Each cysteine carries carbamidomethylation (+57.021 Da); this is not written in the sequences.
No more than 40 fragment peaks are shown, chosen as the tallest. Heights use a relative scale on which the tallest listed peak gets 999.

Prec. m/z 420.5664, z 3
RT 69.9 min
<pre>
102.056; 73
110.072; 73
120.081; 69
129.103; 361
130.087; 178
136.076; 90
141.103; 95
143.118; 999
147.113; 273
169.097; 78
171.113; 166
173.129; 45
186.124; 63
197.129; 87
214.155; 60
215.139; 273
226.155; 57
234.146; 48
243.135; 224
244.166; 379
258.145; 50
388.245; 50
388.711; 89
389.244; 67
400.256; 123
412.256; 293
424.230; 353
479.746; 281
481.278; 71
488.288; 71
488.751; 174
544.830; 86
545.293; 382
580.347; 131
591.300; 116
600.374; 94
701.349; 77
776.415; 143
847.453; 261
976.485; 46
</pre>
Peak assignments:
ion	m/z
a2	143.118
y10(2+)	545.293
y1-H2O	129.103
y8(2+)	424.230
y9-H2O(2+)	479.746
internal-LE-CO	215.139
y1	147.113
y8	847.453
internal-LE	243.135
y1-NH3	130.087
y9(2+)	488.751
b2	171.113
y7	776.415
y5	591.300
y7(2+)	388.711
imm E	102.056
y3	389.244
internal-GK	186.124
y2-H2O	258.145
Peptide: GLLEAGKSDLEK - 99%
Mods: none | Formula: C54H94N14O20 | Precursor mass error: +0.4 ppm | Share of listed intensity explained: 68% | Cleavages seen: 7 of 11 | Stretches of unproven order: G1-L2, G6-K7, S8-D9, L10-E11

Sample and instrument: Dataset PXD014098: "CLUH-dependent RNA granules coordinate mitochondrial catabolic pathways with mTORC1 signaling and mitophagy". Sample source (organism): Mus musculus. Proteins extracted in 4% SDS, acetone precipitated, reduced/alkylated, LysC/trypsin digested, SDB-RPS StageTip desalted; Easy nLC 1000 with 50 cm C18 column, 240 min gradient, Q Exactive Plus DDA top10 HCD; MaxQuant LFQ. Conditions of this sample: material: primary hepatocytes; genotype: liver-specific Cluh knockout. The protease used was trypsin. Fragmentation mode: HCD.